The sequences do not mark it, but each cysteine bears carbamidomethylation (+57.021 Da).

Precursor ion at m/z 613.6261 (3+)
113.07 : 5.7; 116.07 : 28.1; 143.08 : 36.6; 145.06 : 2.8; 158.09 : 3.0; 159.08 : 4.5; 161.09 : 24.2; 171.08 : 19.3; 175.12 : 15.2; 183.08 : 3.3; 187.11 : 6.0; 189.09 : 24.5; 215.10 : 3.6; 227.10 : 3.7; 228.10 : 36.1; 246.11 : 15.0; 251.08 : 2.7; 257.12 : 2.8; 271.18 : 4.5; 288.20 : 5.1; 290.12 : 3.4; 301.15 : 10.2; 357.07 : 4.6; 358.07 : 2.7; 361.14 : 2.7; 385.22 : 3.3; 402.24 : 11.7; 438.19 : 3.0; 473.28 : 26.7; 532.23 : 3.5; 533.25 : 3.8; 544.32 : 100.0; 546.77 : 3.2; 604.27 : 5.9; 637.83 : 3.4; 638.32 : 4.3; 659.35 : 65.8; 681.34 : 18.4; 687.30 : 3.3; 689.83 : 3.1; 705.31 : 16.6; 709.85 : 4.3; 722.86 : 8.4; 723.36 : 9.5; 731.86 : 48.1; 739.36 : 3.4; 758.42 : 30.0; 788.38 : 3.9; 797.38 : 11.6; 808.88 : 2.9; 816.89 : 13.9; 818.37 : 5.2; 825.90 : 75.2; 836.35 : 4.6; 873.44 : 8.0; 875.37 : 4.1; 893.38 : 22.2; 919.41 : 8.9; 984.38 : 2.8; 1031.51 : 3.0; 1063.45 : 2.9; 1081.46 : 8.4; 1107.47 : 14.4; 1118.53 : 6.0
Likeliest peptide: STGMTSRSGTDVDAANLR, 99%
Precursor error: -1.3 ppm
Matched intensity: 80%
Backbone bonds with an ion: 15 of 17
Source protein: Caspase-3 (CASP3, P42574)
Species: Homo sapiens
Neutral mass: 1837.856 Da
Stretches of unproven order: S1-T2, G9-T10
Identified fragments:
int AA: 143.08
int SG: 145.06
y1-17: 158.09
int TG: 159.08
a2: 161.09
b2-18: 171.08
y1: 175.12
int DV-28: 187.11
b2: 189.09
int DV: 215.10
b3-18: 228.10
b3: 246.11
int AAN: 257.12
y2-17: 271.18
y2: 288.20
int TGM: 290.12
int SGTD: 361.14
y3-17: 385.22
y3: 402.24
y4: 473.28
b11-18^2+: 532.23
y5: 544.32
y12^2+: 637.83
y12^2+ M+1: 638.32
y6: 659.35
y13^2+: 681.34
y14-18^2+: 722.86
y14-18^2+ M+1: 723.36
y14^2+: 731.86
y7: 758.42
y15-18^2+: 788.38
y15^2+: 797.38
y16-18^2+: 816.89
y16^2+: 825.90
y8: 873.44
y10: 1031.51
b11-18: 1063.45
b11: 1081.46
y11: 1118.53

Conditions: Sample from Homo sapiens. The proteins had been digested by trypsin. Fragmentation mode: HCD.